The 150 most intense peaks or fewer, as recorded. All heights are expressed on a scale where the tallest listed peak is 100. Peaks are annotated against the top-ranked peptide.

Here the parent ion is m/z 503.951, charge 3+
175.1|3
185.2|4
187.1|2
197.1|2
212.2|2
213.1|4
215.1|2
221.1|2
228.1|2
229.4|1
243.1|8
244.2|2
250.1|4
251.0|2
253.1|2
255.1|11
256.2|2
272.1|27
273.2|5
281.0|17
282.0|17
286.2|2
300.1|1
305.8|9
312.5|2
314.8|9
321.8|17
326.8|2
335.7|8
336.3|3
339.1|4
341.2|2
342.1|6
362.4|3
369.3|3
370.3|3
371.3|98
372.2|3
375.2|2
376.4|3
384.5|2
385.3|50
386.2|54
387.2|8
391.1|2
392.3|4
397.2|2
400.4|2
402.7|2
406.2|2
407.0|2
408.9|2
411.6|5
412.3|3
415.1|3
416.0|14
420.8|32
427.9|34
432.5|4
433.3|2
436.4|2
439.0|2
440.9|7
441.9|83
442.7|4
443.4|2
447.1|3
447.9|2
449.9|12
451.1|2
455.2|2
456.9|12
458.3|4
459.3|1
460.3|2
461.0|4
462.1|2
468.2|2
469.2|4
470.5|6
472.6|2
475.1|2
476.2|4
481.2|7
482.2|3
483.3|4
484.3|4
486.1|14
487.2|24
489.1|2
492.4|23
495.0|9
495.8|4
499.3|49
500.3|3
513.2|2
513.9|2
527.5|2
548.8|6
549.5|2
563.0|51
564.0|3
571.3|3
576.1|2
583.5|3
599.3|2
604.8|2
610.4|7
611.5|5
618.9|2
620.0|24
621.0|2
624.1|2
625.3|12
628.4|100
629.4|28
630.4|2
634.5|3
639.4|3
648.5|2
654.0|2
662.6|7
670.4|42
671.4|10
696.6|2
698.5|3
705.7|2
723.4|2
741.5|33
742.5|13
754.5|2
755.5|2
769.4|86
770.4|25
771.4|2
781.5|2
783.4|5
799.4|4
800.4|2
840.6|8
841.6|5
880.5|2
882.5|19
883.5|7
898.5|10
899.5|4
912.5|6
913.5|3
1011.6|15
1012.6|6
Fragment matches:
175.1	y1 +R
272.1	y2 +P
386.2	y3 +N
499.3	y4 +I
628.4	y5 +E
314.8	y5^2+
741.5	y6 +I
371.3	y6^2+
840.6	y7 +V
420.8	y7^2+
458.3	b4
571.3	b5 +L
670.4	b6 +V
335.7	b6^2+
769.4	b7 +V
385.3	b7^2+
882.5	b8 +I
441.9	b8^2+
1011.6	b9 +E
563.0	b10^2+ +I
620.0	b11^2+ +N
255.1	y2-NH3
610.4	y5-H2O
387.2	y3 iso1
459.3	b4 iso1
500.3	y4 iso1
629.4	y5 iso1
671.4	b6 iso1
742.5	y6 iso1
770.4	b7 iso1
841.6	y7 iso1
883.5	b8 iso1
1012.6	b9 iso1
Candidate: ADDRLVVIEINPR
Confidence in the match: 99%
Next best: n/a
PTMs: none
Formula: C65H112N20O21
Share of listed intensity explained: 64%
Bonds covered: 9 of 12
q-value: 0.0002
Measured neutral mass: 1508.831 Da

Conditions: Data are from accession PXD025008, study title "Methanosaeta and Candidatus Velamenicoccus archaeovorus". The sample: run type: fraction series; organism: Methanosaeta and Candidatus Velamenicoccus archaeovorus (enrichment culture); material: cells; medium: methanogenic medium with limonene as carbon source; extract: 10 000 S pellet (10kS cells); fraction: gel slice 01. Digestion enzyme: trypsin. MS/MS on LTQ Orbitrap Velos, fragmentation by CID. Fragment masses are of low resolution, good to about 0.5 m/z.